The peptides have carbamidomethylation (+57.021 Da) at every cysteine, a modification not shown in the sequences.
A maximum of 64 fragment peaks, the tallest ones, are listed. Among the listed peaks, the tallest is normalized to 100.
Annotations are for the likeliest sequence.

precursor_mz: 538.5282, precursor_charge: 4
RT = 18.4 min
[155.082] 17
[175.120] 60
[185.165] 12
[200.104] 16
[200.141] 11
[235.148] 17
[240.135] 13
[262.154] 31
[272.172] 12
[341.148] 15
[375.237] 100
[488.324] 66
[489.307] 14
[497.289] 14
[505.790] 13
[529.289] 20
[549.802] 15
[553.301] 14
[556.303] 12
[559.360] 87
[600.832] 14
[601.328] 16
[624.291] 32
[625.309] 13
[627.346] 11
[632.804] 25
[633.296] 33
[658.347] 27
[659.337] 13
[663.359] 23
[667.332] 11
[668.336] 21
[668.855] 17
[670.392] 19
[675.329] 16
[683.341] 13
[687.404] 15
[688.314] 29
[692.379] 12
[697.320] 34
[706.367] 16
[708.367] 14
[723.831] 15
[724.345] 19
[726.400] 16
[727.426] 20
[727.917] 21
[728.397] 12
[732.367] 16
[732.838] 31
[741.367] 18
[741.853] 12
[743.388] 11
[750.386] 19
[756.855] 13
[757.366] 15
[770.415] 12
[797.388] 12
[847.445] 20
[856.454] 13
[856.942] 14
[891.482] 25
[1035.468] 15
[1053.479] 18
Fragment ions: {"175.120": "y1", "200.104": "int(QA)", "262.154": "y2", "341.148": "int(PDQ)", "375.237": "y3", "488.324": "y4", "549.802": "y10 2+", "553.301": "b5-H2O", "559.360": "y5", "624.291": "b11-H2O 2+", "633.296": "b11 2+", "670.392": "y6-NH3", "688.314": "b12-H2O 2+", "697.320": "b12 2+", "723.831": "b13-H2O 2+", "732.838": "b13 2+", "847.445": "y15 2+", "1035.468": "b9-H2O", "1053.479": "b9"}
Candidates:
1) EAEKLESEHPDQAQAILSR 99%
Monoisotopic mass: 2150.0604 Da | Mass error: +10.8 ppm | Cleavages seen: 10 of 18 | From protein: Spectrin beta chain, non-erythrocytic 1 (SPTBN1, Q01082) | Residues: 1018-1036 | Species: Homo sapiens | Order taken from the database: E1-K4, L5-H9, P10-D11

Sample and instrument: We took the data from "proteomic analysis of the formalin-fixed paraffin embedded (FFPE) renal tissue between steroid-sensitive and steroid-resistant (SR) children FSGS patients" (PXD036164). The sample was taken from Homo sapiens. Recorded for this sample: material: kidney biopsy, formalin-fixed paraffin-embedded; clinical group: focal segmental glomerulosclerosis (children). Proteins were proteolysed with trypsin. Measured on Q Exactive HF (HCD).